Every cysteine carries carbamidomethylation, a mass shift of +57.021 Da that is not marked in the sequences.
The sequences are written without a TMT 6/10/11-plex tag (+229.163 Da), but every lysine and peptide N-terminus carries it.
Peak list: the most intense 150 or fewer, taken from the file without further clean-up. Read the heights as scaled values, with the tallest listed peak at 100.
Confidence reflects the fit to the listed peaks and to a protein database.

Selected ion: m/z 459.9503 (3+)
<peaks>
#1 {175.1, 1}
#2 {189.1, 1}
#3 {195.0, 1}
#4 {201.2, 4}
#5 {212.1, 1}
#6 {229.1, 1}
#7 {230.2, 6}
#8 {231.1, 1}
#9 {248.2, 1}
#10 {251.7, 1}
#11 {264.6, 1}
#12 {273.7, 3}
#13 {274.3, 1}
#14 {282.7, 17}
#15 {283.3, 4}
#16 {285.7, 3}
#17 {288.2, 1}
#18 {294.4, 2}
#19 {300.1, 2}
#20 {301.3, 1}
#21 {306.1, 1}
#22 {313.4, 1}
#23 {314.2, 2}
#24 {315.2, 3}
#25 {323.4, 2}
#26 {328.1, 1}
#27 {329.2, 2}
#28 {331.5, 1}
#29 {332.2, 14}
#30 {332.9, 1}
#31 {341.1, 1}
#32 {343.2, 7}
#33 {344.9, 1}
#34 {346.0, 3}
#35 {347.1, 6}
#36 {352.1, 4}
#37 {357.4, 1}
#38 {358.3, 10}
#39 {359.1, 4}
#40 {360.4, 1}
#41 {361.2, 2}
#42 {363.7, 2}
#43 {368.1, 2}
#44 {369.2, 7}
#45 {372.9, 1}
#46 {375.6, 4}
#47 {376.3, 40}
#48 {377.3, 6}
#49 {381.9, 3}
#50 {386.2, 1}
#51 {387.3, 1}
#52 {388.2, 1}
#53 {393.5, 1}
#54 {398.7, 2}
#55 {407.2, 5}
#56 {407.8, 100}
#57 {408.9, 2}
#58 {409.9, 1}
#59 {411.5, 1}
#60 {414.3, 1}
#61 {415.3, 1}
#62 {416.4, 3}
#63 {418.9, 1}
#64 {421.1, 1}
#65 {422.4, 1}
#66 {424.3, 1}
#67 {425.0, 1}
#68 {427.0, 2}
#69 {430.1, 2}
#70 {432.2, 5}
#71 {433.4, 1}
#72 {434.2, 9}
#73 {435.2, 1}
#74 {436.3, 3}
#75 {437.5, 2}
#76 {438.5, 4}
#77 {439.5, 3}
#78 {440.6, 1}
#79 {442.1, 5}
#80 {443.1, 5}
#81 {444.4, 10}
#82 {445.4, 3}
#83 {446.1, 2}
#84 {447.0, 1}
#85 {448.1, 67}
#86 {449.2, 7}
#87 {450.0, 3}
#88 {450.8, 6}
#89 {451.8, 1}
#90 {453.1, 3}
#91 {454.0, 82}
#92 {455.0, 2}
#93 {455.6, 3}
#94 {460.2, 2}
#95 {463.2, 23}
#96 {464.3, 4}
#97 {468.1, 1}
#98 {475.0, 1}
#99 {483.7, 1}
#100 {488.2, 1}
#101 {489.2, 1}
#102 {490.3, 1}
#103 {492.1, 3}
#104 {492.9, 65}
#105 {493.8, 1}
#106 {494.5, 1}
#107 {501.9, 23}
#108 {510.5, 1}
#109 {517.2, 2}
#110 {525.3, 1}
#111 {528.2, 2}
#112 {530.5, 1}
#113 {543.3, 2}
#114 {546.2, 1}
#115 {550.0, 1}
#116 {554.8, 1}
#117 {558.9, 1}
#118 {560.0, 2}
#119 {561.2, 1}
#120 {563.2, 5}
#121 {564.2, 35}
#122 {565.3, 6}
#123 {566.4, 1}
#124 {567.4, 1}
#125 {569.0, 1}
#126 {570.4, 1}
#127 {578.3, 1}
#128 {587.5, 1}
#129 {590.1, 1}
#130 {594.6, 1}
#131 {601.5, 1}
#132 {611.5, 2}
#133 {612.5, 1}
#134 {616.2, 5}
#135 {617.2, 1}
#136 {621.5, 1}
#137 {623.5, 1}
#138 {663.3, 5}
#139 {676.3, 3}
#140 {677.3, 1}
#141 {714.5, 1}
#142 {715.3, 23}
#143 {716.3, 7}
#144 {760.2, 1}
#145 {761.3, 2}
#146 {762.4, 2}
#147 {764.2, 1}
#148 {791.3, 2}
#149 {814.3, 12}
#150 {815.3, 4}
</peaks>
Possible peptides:
#1 TGEVVVTSK: confident, 99%
Formula: C55[13C]8H110N12[15N]2O19
Precursor mass error: +0.7 ppm
Intensity explained: 60%
Bonds covered: 5 of 8
Protein's organism: Mus musculus
Precursor neutral mass: 1376.829 Da
Fragment assignments: y3++ 282.7, y4++ 332.2, b5++ 358.3, y1+ 376.3, y1+ 13C 377.3, b6++ 407.8, p-H2O+++ 454.0, y2+ 463.2, y2+ 13C 464.3, b8-H2O++ 492.9, b8++ 501.9, y3+ 564.2, y3+ 13C 565.3, b4+ 616.2, b4+ 13C 617.2, y4+ 663.3, b5+ 715.3, b5+ 13C 716.3, b6+ 814.3, b6+ 13C 815.3

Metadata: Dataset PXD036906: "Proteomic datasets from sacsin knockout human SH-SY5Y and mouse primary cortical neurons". Organism of origin: Mus musculus. Digested with trypsin. For these spectra the fragmentation method was CID. Low-resolution MS/MS; allow 0.5 m/z on fragment masses.